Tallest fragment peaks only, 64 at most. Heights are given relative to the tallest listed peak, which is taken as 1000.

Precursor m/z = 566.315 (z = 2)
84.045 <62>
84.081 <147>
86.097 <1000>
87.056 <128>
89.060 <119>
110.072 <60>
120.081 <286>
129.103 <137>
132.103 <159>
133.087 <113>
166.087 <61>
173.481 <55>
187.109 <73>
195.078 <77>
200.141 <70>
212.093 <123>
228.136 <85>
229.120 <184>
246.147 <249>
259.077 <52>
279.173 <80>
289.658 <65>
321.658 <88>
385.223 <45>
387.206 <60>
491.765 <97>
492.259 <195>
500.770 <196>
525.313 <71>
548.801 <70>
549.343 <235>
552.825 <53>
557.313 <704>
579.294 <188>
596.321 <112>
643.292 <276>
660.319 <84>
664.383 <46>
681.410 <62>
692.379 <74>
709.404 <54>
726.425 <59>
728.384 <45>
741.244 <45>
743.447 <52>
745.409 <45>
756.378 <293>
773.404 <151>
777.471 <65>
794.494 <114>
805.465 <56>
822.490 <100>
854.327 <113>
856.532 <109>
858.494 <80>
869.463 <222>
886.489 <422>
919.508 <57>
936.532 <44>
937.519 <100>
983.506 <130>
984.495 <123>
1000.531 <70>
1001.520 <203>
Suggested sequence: QM(+15.99)IRDLLNL, secure, 99%
Elemental formula: C48H86N14O15S | Theoretical neutral mass: 1130.6118 Da | Intensity explained: 64% | Bond coverage: 6 of 8 | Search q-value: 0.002 | Protein's organism: Homo sapiens | Stretches of unproven order: Q1-M2, R4-D5
Assignments: 84.045: imm(Q-NH3), 86.097: imm(L/I), 87.056: imm(N), 132.103: y_1, 228.136: y_2-H2O, 229.120: y_2-NH3, 246.147: y_2, 259.077: b_2-NH3, 321.658: b_5-H2O++, 385.223: internal IRD, 387.206: b_6++, 491.765: b_8-H2O++, 492.259: b_8-NH3++, 500.770: b_8++, 557.313: parent-H2O++, 596.321: b_5-CH4SO, 643.292: b_5-NH3, 660.319: b_5, 709.404: b_6-CH4SO, 726.425: y_6-NH3, 743.447: y_6, 745.409: a_6, 756.378: b_6-NH3, 773.404: b_6, 822.490: b_7-CH4SO, 856.532: y_7, 858.494: a_7, 869.463: b_7-NH3, 886.489: b_7, 936.532: b_8-CH4SO, 983.506: b_8-NH3, 1000.531: b_8

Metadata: The sample material stems from Homo sapiens. Sample details: run type: fraction series; strain: SK-N-MC expressing HLA-A*02:01; material: cells; health: Ewing sarcoma; treatment: interferon gamma; dose: 100 IU/mL; time: 24 h; extract: HLA class I peptides (bb7.2 immunoprecipitation); fraction: 3. Note that the peptides were measured with no protease digestion. Run on Orbitrap Fusion, fragmented with HCD.